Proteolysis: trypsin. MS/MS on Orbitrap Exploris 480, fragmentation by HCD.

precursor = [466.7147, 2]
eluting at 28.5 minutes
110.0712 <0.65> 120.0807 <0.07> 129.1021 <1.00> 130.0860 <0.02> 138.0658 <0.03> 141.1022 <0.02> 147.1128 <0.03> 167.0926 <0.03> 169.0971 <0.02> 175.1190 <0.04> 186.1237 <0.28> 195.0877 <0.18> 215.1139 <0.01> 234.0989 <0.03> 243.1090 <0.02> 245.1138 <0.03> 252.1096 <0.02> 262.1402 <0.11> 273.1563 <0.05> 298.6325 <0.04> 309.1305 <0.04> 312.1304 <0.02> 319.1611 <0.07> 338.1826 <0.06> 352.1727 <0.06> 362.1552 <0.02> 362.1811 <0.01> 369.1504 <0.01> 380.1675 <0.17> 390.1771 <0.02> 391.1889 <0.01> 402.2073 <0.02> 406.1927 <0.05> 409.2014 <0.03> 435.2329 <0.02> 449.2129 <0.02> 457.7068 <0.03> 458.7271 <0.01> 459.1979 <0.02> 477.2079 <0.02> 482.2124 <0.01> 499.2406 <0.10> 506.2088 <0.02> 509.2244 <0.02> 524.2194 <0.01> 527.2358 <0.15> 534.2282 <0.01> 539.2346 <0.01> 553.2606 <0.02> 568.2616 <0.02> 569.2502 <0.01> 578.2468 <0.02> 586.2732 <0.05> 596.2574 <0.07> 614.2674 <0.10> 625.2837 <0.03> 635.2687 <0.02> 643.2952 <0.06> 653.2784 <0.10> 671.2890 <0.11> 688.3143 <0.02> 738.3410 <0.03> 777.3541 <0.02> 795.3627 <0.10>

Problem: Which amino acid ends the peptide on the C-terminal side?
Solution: D, aspartate.

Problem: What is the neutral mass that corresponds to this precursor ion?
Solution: Computed: 931.415 Da. Method: (m/z − 1.00728) × 2.

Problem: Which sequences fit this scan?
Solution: HGGGAFSGKD (99%)

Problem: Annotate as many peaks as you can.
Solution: immonium H = 110.0712, int(GK) = 186.1237, b2 = 195.0877, b5 = 380.1675, b6 = 527.2358, b8 = 671.2890, y2 = 262.1402, y9 = 795.3627, b8-18 = 653.2784, a6 = 499.2406, b7 = 614.2674, b7-18 = 596.2574, immonium F = 120.0807, y3 = 319.1611, a8 = 643.2952, a5 = 352.1727, y4 = 406.1927, a7 = 586.2732, int(SGK) = 273.1563, b4 = 309.1305, b7-18(2+) = 298.6325, a2 = 167.0926, b3-18 = 234.0989, y8 = 738.3410, y2-17 = 245.1138, p-18(2+) = 457.7068, b3 = 252.1096, b6-18 = 509.2244, int(GGGA) = 243.1090, y9-18 = 777.3541, y5 = 553.2606, b5-18 = 362.1552, b9-18(2+) = 391.1889

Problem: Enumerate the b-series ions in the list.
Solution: b2, b3, b4, b5, b6, b7 and b8.

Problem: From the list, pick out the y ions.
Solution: y2, y3, y4, y5, y8 and y9.

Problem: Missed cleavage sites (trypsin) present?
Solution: The peptide has 1, after K9.

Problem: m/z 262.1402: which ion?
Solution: m/z 262.1402 is due to y2, that is, the last 2 residues (KD), charge 1+.